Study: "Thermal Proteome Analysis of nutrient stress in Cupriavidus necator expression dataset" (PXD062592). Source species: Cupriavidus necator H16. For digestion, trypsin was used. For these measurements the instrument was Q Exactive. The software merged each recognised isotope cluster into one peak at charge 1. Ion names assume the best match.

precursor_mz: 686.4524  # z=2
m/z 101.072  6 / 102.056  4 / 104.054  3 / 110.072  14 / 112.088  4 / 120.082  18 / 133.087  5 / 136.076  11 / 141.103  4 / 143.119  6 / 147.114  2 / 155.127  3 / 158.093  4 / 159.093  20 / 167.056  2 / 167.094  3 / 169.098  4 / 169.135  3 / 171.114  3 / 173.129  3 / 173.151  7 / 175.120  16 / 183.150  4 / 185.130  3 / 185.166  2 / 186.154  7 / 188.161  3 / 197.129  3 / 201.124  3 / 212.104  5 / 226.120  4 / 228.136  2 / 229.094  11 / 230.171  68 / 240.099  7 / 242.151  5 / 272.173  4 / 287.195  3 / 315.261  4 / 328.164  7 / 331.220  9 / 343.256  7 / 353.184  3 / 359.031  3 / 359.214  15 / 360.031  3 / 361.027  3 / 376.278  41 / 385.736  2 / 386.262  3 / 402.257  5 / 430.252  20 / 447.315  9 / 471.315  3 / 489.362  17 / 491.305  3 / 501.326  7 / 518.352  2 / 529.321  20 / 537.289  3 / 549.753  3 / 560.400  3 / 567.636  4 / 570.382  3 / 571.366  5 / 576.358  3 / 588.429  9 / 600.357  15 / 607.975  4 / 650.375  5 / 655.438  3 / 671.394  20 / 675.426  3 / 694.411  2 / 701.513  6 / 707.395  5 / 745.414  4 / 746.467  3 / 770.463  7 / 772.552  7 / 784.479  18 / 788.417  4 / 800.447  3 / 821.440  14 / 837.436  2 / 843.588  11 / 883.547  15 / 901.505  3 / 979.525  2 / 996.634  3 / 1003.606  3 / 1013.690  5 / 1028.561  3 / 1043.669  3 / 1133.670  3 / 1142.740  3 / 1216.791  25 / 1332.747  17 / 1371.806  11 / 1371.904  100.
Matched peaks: 376.28 is y1 | 489.36 is y2 | 588.43 is y3 | 701.51 is y4 | 772.55 is y5 | 843.59 is y6 | 1013.69 is y8 | 359.21 is b1 | 430.25 is b2 | 529.32 is b3 | 600.36 is b4 | 671.39 is b5 | 784.48 is b6 | 883.55 is b7 | 996.63 is b8 | 331.22 is a1 | 402.26 is a2 | 501.33 is a3 | 1371.90 is p | 242.15 is AVA internal | 102.06 is imm. E | 230.17 is intact tag
Match: (+229.16)-EAVAALVLK(+229.16)
Match probability: 99%
Alternative assignments: none
Modifications: a TMT 6/10/11-plex tag on the N-terminus and a TMT 6/10/11-plex tag on K9
Calculated monoisotopic mass: 1370.8903 Da
Intensity explained: 51%
Bond coverage: 8 of 8
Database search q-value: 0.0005